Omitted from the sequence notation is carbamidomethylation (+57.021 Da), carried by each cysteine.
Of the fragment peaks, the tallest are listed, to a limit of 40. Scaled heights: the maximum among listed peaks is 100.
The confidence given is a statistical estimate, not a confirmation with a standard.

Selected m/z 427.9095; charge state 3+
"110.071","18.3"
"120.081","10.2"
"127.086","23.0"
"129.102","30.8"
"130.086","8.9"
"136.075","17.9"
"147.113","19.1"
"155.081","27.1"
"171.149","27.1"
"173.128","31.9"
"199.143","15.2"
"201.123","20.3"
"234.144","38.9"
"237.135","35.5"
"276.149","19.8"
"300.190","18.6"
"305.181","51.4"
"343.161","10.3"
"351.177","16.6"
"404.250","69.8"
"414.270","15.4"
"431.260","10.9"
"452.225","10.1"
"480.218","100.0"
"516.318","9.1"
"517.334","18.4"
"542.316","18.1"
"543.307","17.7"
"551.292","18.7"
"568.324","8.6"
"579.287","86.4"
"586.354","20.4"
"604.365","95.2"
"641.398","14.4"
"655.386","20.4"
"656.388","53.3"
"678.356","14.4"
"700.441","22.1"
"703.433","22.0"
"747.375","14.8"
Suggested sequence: VHNEVVSIVASK
Est. probability: 0.99
Mods: none; Elemental formula: C56H96N16O18; Source protein: Ribosome maturation protein SDO1 (SMACR_01910, A0A8S8ZYL1); Location: 108-119; Precursor neutral mass: 1280.707 Da; Stretches of unproven order: V1-H2
Ions assigned: b4 = 480.218 | y6 = 604.365 | b5 = 579.287 | y4 = 404.250 | y3 = 305.181 | y2 = 234.144 | b2 = 237.135 | internal-SI-CO = 173.128 | y1-H2O = 129.102 | internal-VV-CO = 171.149 | y7 = 703.433 | y6-H2O = 586.354 | internal-SI = 201.123 | y1 = 147.113 | a5 = 551.292 | internal-VSI = 300.190 | y5 = 517.334 | imm H = 110.071 | b3 = 351.177 | internal-VV = 199.143 | b7-H2O = 747.375 | b6 = 678.356 | internal-NEV = 343.161 | a4 = 452.225 | y1-NH3 = 130.086

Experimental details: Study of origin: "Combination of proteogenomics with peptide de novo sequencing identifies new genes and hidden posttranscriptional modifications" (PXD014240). Organism(s): Sordaria macrospora. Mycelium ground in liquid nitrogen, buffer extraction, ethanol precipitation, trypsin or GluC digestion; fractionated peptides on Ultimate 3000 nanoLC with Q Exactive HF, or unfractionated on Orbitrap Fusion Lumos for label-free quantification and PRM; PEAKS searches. Sample conditions: strain: R19027 (wild type); genotype: wild type; genome: PRJNA391581; material: mycelium; time: 7 days; medium: BMM liquid medium; method: trypsin digestion, pH 8. Proteins were subjected to digestion with trypsin.